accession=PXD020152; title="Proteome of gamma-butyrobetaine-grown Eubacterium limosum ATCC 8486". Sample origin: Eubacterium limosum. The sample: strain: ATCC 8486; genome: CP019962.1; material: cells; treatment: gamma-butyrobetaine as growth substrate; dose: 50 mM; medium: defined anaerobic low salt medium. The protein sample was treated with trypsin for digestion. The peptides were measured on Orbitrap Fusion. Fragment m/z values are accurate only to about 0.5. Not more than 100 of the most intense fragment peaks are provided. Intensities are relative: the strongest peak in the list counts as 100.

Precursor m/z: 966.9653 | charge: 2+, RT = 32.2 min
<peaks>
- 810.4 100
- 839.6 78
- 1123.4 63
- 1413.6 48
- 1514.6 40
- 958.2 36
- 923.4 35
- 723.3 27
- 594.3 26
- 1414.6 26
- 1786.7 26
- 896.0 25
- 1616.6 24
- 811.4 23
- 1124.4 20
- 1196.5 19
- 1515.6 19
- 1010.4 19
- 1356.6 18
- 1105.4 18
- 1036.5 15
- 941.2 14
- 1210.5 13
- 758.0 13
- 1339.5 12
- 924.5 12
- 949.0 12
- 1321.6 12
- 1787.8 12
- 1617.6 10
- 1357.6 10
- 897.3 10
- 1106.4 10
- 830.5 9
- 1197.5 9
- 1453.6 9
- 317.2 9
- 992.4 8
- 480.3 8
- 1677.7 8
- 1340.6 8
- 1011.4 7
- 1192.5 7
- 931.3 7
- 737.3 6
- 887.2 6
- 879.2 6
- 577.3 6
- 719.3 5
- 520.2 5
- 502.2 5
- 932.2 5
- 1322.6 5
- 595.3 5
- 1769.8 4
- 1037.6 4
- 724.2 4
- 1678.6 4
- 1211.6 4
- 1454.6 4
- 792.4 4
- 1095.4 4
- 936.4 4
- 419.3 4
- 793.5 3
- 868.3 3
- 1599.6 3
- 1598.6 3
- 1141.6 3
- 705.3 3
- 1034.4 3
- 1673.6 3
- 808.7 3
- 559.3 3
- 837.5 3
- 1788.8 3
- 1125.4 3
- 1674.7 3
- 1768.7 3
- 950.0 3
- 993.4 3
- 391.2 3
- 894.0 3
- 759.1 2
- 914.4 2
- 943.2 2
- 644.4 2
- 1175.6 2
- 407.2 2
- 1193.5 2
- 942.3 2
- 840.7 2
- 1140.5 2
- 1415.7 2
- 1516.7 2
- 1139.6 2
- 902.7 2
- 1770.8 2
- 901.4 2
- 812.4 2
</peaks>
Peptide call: AAIYTGC(+57.02)C(+57.02)LLSENYGIK
Confidence in the match: 0.99
Elemental formula: C84H133N21O27S2; Monoisotopic mass: 1931.9121 Da; Mass error: +2.0 ppm; Explained intensity: 89%; Backbone bonds with an ion: 15 of 16; Neutral mass: 1931.916 Da; Residues the ladder does not order: none
Interpreted peaks: 810.4 is y(7); 839.6 is y(14) 2+; 1123.4 is b(10); 1413.6 is y(12); 1514.6 is y(13); 958.2 is p-H2O 2+; 923.4 is y(8); 723.3 is y(6); 594.3 is y(5); 1414.6 is y(12) iso1; 1786.7 is b(16); 896.0 is y(15) 2+; 1616.6 is b(14); 811.4 is y(7) iso1; 1124.4 is b(10) iso1; 1196.5 is y(10); 1515.6 is y(13) iso1; 1010.4 is b(9); 1356.6 is y(11); 1105.4 is b(10)-H2O; 1036.5 is y(9); 1210.5 is b(11); 758.0 is y(13) 2+; 1339.5 is b(12); 924.5 is y(8) iso1; 1321.6 is b(12)-H2O; 1787.8 is b(16) iso1; 1617.6 is b(14) iso1; 1357.6 is y(11) iso1; 897.3 is b(8); 1106.4 is b(10)-H2O iso1; 830.5 is y(14)-H2O 2+; 1197.5 is y(10) iso1; 1453.6 is b(13); 317.2 is y(3); 992.4 is b(9)-H2O; 480.3 is y(4); 1677.7 is y(14); 1340.6 is b(12) iso1; 1011.4 is b(9) iso1; 1192.5 is b(11)-H2O; 737.3 is b(7); 879.2 is b(8)-H2O; 719.3 is b(7)-H2O; 520.2 is b(5); 502.2 is b(5)-H2O; 1322.6 is b(12)-H2O iso1; 595.3 is y(5) iso1; 1769.8 is b(16)-NH3; 1037.6 is y(9) iso1; 724.2 is y(6) iso1; 1678.6 is y(14) iso1; 1211.6 is b(11) iso1; 1454.6 is b(13) iso1; 792.4 is y(7)-H2O; 1095.4 is a(10); 419.3 is b(4); 1598.6 is b(14)-H2O; 705.3 is y(6)-H2O; 1673.6 is b(15); 559.3 is b(6)-H2O; 1674.7 is b(15) iso1; 1768.7 is b(16)-H2O; 993.4 is b(9)-H2O iso1; 391.2 is a(4); 1193.5 is b(11)-H2O iso1; 1770.8 is b(16)-NH3 iso1